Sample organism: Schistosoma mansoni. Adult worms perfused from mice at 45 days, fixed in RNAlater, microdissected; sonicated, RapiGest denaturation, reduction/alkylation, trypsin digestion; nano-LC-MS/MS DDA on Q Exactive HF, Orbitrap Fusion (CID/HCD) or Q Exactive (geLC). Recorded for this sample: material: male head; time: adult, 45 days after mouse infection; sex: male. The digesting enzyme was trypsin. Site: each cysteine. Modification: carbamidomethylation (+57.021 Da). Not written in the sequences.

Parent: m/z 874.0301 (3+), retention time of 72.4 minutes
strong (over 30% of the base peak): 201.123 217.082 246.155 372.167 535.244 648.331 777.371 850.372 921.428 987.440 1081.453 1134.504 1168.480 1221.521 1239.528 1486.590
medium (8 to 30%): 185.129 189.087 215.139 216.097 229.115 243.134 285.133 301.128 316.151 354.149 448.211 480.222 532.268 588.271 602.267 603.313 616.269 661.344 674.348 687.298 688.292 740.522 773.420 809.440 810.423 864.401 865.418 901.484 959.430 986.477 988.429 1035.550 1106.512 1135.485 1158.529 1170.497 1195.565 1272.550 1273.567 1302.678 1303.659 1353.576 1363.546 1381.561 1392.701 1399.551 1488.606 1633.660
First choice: SEVYHAYHFSCASCGSELSSDAR (prob. 99%)
Calculated monoisotopic mass: 2619.0755 Da; Precursor error: -2.7 ppm; Matched intensity: 69%; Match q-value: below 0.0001; Precursor neutral mass: 2619.068 Da; Residues the ladder does not order: S1-E2, Y4-H5, S20-D21, A22-R23
Explained peaks: [(189.09, "a(2)"), (201.12, "internal-LS"), (215.14, "internal-EL-CO"), (216.10, "y(4)-NH3^2+"), (217.08, "b(2)"), (243.13, "internal-EL"), (246.16, "y(2)"), (285.13, "internal-HF"), (301.13, "internal-YH"), (316.15, "b(3)"), (372.17, "internal-YHA"), (448.21, "y(4)"), (535.24, "y(5)"), (602.27, "b(10)-H2O^2+"), (616.27, "b(5)"), (648.33, "y(6)"), (687.30, "b(6)"), (777.37, "y(7)"), (850.37, "b(7)"), (864.40, "y(8)"), (921.43, "y(9)"), (959.43, "a(8)"), (987.44, "b(8)"), (1081.45, "y(10)"), (1134.50, "b(9)"), (1168.48, "y(11)"), (1221.52, "b(10)"), (1239.53, "y(12)"), (1363.55, "b(11)-H2O"), (1381.56, "b(11)"), (1399.55, "y(13)"), (1486.59, "y(14)"), (1633.66, "y(15)")]